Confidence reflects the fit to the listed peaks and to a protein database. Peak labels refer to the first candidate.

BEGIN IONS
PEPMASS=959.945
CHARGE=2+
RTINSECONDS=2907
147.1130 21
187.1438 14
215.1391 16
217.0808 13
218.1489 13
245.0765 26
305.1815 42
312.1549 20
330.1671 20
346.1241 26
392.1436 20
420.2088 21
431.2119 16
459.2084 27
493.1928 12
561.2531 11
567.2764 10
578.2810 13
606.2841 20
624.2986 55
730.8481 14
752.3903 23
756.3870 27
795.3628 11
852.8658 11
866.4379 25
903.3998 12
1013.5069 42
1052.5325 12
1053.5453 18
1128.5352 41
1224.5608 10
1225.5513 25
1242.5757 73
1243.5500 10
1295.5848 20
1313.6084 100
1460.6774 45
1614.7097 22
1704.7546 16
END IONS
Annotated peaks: y12 at 1313.6084, y11 at 1242.5757, y6 at 624.2986, y13 at 1460.6774, y3 at 305.1815, y9 at 1013.5069, y10 at 1128.5352, b4 at 459.2084, int(TDE) at 346.1241, int(DE) at 245.0765, y11-NH3 at 1225.5513, y8 at 866.4379, y7 at 752.3903, b14 at 1614.7097, y1 at 147.1130, y4 at 420.2088, b11 at 1295.5848, b3 at 330.1671, b3-H2O at 312.1549, b5 at 606.2841, int(DEF) at 392.1436, a4 at 431.2119, b2 at 215.1391, y15 at 1704.7546, a2 at 187.1438, y13++ at 730.8481, a5 at 578.2810, y2 at 218.1489, int(TD) at 217.0808, y16++ at 903.3998, int(TDEF) at 493.1928, y14++ at 795.3628, y15++ at 852.8658, y5 at 567.2764, y11-H2O at 1224.5608
Candidate sequences:
  LTDEFANDFNKGFDSAK	0.99
Mods: none | Elemental formula: C85H123N21O30 | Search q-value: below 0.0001 | From protein: Heat shock protein 60 (SMACR_02337, A0A8S8ZTK5) | Position in protein: 494-510 | Protein's organism: Sordaria macrospora | Residues the ladder does not order: none

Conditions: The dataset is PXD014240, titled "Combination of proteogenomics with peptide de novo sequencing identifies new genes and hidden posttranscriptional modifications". Species of origin: Sordaria macrospora. Experimental condition: strain: R19027 (wild type); genotype: wild type; genome: PRJNA391581; material: mycelium; time: 7 days; medium: BMM liquid medium; method: trypsin digestion, pH 8. Protease used: trypsin.